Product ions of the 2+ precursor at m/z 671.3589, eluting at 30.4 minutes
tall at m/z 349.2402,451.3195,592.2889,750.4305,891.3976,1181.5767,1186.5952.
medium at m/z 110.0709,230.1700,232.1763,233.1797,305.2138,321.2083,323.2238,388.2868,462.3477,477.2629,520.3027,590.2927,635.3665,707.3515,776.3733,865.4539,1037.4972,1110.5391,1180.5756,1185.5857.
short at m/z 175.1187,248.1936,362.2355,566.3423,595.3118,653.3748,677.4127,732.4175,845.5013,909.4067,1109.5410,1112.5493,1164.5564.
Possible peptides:
#1 (tmtpro)-GDDPSDK(tmtpro)	firm
PTMs: a TMTpro tag on the N-terminus and a TMTpro tag on K7 | Elemental formula: C44[13C]14H94N10[15N]4O21 | Calculated monoisotopic mass: 1340.7069 Da | Precursor mass error: -2.7 ppm | Backbone bonds with an ion: 6 of 6 | Source protein: Fibrinogen gamma chain (FGG, P02679) | Organism: Homo sapiens | Observed mass: 1340.703 Da | Residues whose order the peaks leave open: none
Ions assigned: 305.21 is tag ion | 362.24 is b1 | 451.32 is y1 | 477.26 is b2 | 566.34 is y2 | 592.29 is b3 | 635.37 is y3-H2O | 653.37 is y3 | 732.42 is y4-H2O | 750.43 is y4 | 776.37 is b5 | 865.45 is y5 | 891.40 is b6

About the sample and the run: Species of origin: Homo sapiens. The proteins underwent trypsin digestion. The fragmentation method was HCD, and the measurements were made on Orbitrap Exploris 480.